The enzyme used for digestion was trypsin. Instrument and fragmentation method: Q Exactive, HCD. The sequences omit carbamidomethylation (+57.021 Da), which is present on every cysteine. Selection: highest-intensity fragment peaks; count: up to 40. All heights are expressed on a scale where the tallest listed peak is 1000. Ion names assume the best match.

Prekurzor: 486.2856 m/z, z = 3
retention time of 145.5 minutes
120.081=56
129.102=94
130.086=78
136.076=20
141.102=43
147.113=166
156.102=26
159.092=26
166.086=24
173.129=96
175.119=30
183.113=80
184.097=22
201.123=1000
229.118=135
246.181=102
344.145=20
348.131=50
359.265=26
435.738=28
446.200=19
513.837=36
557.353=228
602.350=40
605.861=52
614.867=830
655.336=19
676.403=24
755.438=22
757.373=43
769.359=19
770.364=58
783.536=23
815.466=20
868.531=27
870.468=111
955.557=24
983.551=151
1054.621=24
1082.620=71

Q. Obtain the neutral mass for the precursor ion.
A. Neutral mass: 1455.835 Da; formula: (m/z − 1.00728) × 3.

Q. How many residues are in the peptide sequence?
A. Residue count: 13.

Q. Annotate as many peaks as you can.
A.
ion	m/z
y1-H2O	129.102
y1-NH3	130.086
y1	147.113
a2	201.123
b2	229.118
y2	246.181
b3	344.145
y3	359.265
internal DSSR	446.200
y9++	513.837
y10++	557.353
y11-H2O++	605.861
y11++	614.867
y7	783.536

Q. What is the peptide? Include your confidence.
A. DLDSSRPTLLLVK
Probability: 0.99

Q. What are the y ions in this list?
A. y1, y2, y3, y7, y9, y10 and y11.

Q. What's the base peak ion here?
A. Peak m/z 201.123 -> a2: the first 2 residues (DL), charge 1+, minus CO.